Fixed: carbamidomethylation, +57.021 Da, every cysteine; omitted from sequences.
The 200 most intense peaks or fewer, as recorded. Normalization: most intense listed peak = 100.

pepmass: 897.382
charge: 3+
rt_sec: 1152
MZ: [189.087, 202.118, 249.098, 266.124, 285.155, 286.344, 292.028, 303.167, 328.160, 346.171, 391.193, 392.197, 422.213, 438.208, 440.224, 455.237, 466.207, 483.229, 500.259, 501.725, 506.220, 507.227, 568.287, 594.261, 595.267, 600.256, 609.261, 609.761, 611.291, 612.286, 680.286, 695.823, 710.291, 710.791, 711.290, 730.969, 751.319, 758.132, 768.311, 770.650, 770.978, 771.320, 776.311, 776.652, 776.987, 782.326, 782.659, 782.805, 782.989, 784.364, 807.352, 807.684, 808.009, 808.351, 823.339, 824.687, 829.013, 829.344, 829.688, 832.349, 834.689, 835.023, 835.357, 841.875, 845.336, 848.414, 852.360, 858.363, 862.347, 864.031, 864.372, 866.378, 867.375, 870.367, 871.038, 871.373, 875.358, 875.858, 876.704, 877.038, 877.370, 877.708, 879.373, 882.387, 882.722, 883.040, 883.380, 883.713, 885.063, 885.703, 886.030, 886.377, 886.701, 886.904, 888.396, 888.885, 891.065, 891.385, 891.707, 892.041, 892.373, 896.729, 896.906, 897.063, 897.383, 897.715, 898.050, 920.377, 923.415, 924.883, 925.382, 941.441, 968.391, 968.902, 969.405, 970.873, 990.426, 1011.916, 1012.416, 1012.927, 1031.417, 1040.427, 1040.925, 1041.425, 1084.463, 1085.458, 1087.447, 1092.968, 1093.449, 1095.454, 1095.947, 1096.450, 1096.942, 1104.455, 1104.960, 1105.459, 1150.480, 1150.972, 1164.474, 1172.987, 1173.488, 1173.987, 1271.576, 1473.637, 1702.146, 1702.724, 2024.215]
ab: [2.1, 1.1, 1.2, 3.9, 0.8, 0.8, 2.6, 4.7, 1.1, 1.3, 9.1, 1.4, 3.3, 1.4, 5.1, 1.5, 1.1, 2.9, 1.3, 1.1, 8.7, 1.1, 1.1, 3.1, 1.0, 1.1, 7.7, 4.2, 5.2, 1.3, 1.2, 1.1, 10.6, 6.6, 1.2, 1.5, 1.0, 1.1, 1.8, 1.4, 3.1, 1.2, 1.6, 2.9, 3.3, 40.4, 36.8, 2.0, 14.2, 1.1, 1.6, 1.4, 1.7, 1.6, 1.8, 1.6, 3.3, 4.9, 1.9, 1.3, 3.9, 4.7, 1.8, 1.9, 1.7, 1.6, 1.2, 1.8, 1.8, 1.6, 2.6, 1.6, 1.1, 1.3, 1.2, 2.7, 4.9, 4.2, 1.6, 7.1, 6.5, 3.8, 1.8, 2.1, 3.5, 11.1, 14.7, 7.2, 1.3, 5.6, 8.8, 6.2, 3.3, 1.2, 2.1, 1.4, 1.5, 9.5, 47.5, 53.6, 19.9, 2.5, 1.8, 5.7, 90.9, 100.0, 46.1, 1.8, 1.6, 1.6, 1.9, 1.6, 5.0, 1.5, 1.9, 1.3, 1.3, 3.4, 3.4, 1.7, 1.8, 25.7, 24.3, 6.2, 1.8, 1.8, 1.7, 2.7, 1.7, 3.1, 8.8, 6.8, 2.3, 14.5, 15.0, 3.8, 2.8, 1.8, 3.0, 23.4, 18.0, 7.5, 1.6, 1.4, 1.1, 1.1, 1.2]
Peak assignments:
391.193	y3
506.220	y4
845.336	y7
609.261	y10²⁺
710.291	y12²⁺
875.358	y15²⁺
924.883	y16²⁺
968.391	y17²⁺
1011.916	y18²⁺
1040.427	y19²⁺
1104.455	y20²⁺
1172.987	y21²⁺
782.326	y21³⁺
834.689	y22³⁺
189.087	b2
346.171	b3
483.229	b4
611.291	b5
941.441	b9
1271.576	b12
1473.637	b14
923.415	b17²⁺
1092.968	b20²⁺
1150.480	b21²⁺
600.256	y10-H2O²⁺
1031.417	y19-H2O²⁺
1095.454	y20-H2O²⁺
1095.947	y20-NH3²⁺
1164.474	y21-NH3²⁺
328.160	b3-H2O
466.207	b4-NH3
594.261	b5-NH3
1084.463	b20-NH3²⁺
455.237	a4
891.385	precursor-H2O³⁺
891.707	precursor-NH3³⁺
897.383	precursor³⁺
266.124	HQ internal
392.197	y3 13C
507.227	y4 13C
595.267	b5-NH3 13C
609.761	y10²⁺ 13C
710.791	y12²⁺ 13C
711.290	y12²⁺ 13C2
782.659	y21³⁺ 13C
782.989	y21³⁺ 13C2
835.023	y22³⁺ 13C
835.357	y22³⁺ 13C2
875.858	y15²⁺ 13C
892.041	precursor-NH3³⁺ 13C
892.373	precursor-NH3³⁺ 13C2
897.715	precursor³⁺ 13C
898.050	precursor³⁺ 13C2
925.382	y16²⁺ 13C
1012.416	y18²⁺ 13C
1040.925	y19²⁺ 13C
1041.425	y19²⁺ 13C2
1096.450	y20-NH3²⁺ 13C
1104.960	y20²⁺ 13C
1105.459	y20²⁺ 13C2
1150.972	b21²⁺ 13C
1173.488	y21²⁺ 13C
1173.987	y21²⁺ 13C2
Peptide: TSR(cit)HQGSSVSQDSDSERHSDDSER - 90%
Chemical formula: C101H160N38O49
Calculated mass: 2689.1196 Da
Matched intensity: 78%
Bond coverage: 13 of 23
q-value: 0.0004
Neutral mass: 2689.124 Da

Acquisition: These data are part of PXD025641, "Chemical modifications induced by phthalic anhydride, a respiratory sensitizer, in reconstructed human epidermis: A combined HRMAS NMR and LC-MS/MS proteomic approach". Species sampled: Homo sapiens. Experimental condition: material: reconstructed human epidermis. The sample was digested using trypsin. MS/MS acquired on Q Exactive HF.